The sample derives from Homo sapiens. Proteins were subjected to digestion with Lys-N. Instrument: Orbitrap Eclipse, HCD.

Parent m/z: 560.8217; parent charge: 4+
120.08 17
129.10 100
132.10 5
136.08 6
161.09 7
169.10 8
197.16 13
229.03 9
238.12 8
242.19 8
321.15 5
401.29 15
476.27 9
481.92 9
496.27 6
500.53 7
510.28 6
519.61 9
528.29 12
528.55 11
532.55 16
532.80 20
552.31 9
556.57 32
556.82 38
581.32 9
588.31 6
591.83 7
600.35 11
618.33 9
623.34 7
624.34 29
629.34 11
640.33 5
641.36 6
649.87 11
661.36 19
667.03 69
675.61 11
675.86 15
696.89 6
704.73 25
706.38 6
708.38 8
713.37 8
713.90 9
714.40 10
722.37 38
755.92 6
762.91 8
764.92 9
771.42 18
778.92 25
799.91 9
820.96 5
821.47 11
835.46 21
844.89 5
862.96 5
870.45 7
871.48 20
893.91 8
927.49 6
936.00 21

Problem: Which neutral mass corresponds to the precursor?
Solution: 2239.258 Da = 4 × (m/z − 1.00728).

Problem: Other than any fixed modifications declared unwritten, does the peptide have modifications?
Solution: No modification to report.

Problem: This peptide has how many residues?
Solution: It has 18 residues.

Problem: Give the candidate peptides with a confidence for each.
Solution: KIKETVDQVEELRRDLRI [firm]

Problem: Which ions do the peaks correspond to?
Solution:
  132.10 y1
  242.19 b2
  401.29 y3
  476.27 y11(3+)
  500.53 y16(4+)
  556.57 p-NH3(4+)
  556.82 p-NH3(4+) isotope
  581.32 y14(3+)
  591.83 y9-NH3(2+)
  600.35 y9(2+)
  624.34 y15(3+)
  641.36 y10-NH3(2+)
  649.87 y10(2+)
  667.03 y16(3+)
  704.73 y17(3+)
  713.90 y11(2+)
  714.40 y11(2+) isotope
  762.91 y12-NH3(2+)
  771.42 y12(2+)
  820.96 y13(2+)
  862.96 y14-NH3(2+)
  871.48 y14(2+)
  927.49 y15-NH3(2+)
  936.00 y15(2+)